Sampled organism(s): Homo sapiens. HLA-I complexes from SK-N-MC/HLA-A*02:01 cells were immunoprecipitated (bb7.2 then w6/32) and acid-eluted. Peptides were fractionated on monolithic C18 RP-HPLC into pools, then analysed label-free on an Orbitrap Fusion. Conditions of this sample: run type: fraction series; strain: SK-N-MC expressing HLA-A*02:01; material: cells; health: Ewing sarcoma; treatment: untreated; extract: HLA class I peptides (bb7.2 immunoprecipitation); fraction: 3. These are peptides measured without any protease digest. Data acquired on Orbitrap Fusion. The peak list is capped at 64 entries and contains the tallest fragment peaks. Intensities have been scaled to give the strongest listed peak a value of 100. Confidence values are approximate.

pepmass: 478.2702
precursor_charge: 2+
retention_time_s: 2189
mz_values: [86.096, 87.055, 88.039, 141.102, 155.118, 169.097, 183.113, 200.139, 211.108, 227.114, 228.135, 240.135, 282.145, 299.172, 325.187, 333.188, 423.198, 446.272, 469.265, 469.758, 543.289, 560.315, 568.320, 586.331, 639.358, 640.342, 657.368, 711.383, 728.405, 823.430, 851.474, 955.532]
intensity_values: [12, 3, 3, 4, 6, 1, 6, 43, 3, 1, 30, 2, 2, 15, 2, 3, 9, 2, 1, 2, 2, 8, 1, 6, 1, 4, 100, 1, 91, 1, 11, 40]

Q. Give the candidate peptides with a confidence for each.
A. NIAPNISRA
Probability: 99%
Not ruled out: none

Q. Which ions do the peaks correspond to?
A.
y6: 657.368
y7: 728.405
a2: 200.139
parent: 955.532
b2: 228.135
b3: 299.172
immonium L/I: 86.096
y5: 560.315
internal-AP-CO: 141.102
y6-NH3: 640.342
y3: 333.188
b2-NH3: 211.108
a1: 87.055
y4: 446.272
b3-NH3: 282.145
internal-PNI: 325.187
y5-NH3: 543.289
parent-NH3++: 469.758
y6-H2O: 639.358
y7-NH3: 711.383
parent-H2O++: 469.265
internal-PNISR: 568.320
internal-AP: 169.097

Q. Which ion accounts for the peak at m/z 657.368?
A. Assignment for m/z 657.368: y6, i.e. the last 6 residues (PNISRA), charge 1+.